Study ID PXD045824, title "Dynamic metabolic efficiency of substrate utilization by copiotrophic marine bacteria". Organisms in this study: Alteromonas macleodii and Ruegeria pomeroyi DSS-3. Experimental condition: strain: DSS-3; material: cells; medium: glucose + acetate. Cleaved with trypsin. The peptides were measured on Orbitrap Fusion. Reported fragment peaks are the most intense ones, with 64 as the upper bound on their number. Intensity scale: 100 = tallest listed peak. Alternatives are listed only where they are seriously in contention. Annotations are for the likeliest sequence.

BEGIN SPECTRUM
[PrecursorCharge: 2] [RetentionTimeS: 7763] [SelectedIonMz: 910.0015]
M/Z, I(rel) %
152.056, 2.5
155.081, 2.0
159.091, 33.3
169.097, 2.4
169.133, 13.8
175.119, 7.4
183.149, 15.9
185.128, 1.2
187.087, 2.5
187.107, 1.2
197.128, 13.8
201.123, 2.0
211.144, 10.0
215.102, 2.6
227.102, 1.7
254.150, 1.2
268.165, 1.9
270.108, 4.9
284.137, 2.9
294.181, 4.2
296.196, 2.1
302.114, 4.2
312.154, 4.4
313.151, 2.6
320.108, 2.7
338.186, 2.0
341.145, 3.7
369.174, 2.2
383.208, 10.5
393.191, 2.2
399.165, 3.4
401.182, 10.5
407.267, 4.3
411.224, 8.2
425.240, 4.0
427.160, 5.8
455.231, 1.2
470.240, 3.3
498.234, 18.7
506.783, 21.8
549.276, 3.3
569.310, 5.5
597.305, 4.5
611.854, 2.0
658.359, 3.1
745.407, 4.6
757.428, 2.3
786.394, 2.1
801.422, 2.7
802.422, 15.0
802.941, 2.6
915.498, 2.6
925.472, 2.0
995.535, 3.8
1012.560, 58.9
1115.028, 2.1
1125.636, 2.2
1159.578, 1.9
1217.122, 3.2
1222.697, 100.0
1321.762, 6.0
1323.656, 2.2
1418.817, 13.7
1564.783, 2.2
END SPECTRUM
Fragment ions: 155.08 GP internal | 159.09 Imm-W | 169.13 PV-CO internal | 175.12 y1 | 183.15 PI-CO internal | 187.11 a2 | 197.13 PV internal | 211.14 PI internal | 215.10 b2 | 254.15 GPV internal | 268.17 PIG internal | 284.14 WP internal | 294.18 PVP internal | 302.11 DW internal | 383.21 WPV internal | 393.19 y3 | 399.17 DWP internal | 401.18 b3 | 407.27 PVPI internal | 470.24 a4 | 498.23 b4 | 506.78 y10++ | 549.28 y5 | 569.31 a5 | 597.31 b5 | 611.85 y12++ | 745.41 y7 | 802.42 y8 | 915.50 y9 | 995.54 y10-NH3 | 1012.56 y10 | 1125.64 y11 | 1222.70 y12 | 1321.76 y13 | 1418.82 y14
Ranking:
1) VDWPVPIPIGPVGVSMR [99%]
Modifications: none; Formula: C85H135N21O21S; Calculated mass: 1817.9862 Da; Precursor error: +1.2 ppm; Intensity explained: 83%; Cleavages seen: 12 of 16; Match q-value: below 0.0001; Protein match: Transcriptional regulator, LysR family (SPO2879, Q5LPG9); Residues: 264-280; Measured neutral mass: 1817.988 Da; Order not shown by the fragments: V1-D2, P11-V12, G13-V14, S15-M16